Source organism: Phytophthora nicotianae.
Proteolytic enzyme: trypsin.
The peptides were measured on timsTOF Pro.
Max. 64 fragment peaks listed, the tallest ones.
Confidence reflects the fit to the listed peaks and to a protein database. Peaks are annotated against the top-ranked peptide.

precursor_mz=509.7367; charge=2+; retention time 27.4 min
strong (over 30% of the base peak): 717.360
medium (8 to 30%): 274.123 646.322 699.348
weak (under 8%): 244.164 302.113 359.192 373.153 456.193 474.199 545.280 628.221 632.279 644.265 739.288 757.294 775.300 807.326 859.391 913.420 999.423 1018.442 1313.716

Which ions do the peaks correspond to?
244.164 = y2; 359.192 = y3; 545.280 = y4; 646.322 = y5; 717.360 = y6; 302.113 = b2; 373.153 = b3; 474.199 = b4; 775.300 = b6; 699.348 = y6-H2O; 456.193 = b4-H2O; 757.294 = b6-H2O; 274.123 = a2

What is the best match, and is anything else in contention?
DWATWDPK
Certainty: 99%

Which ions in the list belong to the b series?
b2, b3, b4 and b6.

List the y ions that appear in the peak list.
y2, y3, y4, y5 and y6.